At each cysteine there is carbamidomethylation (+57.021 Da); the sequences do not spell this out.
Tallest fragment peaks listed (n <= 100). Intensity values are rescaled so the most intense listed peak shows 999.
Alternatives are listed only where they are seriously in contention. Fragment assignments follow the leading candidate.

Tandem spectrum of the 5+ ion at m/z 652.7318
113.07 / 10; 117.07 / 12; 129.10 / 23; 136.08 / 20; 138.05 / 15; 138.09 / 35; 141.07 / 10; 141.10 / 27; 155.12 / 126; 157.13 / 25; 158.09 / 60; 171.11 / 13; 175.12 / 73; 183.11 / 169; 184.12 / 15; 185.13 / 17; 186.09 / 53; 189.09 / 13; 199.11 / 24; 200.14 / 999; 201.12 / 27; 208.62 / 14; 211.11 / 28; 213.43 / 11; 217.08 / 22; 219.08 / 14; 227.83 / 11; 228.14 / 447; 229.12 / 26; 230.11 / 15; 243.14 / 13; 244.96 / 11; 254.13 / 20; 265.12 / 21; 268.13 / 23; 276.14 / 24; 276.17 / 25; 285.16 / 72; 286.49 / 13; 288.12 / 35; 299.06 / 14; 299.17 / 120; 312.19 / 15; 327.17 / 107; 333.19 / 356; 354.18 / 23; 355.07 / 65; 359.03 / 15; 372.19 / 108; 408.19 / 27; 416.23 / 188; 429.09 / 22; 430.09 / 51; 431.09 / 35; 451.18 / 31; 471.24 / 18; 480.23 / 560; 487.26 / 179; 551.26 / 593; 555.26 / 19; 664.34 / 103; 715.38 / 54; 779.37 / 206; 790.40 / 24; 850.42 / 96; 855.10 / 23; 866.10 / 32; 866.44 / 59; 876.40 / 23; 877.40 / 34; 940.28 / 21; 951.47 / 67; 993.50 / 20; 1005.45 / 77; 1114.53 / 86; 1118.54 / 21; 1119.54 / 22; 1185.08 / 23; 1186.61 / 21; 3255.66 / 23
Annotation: y1 +R at 175.12 | y2 +T at 276.17 | y3 +G at 333.19 | y4 +M(+15.99) at 480.23 | y5 +A at 551.26 | y5^2+ at 276.14 | y6 +L at 664.34 | y7 +D at 779.37 | y8 +A at 850.42 | y10 +YT at 1114.53 | b2 +NL at 228.14 | b3 +G at 285.16 | b4 +S at 372.19 | b24^3+ at 866.10 | y1-NH3 at 158.09 | y4-CH4SO at 416.23 | y5-CH4SO at 487.26 | y7-CH4SO at 715.38 | b2-NH3 at 211.11 | b3-NH3 at 268.13 | b4-H2O at 354.18 | a2 at 200.14 | int AI-CO at 157.13 | int LG at 171.11 | int IS-H2O at 183.11 | int AI at 185.13 | int ES-CO at 189.09 | int PT at 199.11 | int IS at 201.12 | int ES at 217.08 | int AM(+15.99) at 219.08 | int DL at 229.12 | int TQ at 230.11 | int YT at 265.12 | int TAD at 288.12 | int PTQ at 327.17 | int YTAD at 451.18 | immonium Y at 136.08 | b24^3+ isotope at 866.44
Possible identities:
1) NLGSPTQVISKPESKEEHAIYTADLAM(+15.99)GTR [good]
Chemical formula: C139H227N39O49S
Mass error: +1.1 ppm
Organism: Homo sapiens
Observed mass: 3258.623 Da
Stretches of unproven order: N1-L2, P5-I20, Y21-T22

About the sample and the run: This sample is of Homo sapiens origin. Digestion of the proteins employed trypsin. Dissociation method: HCD.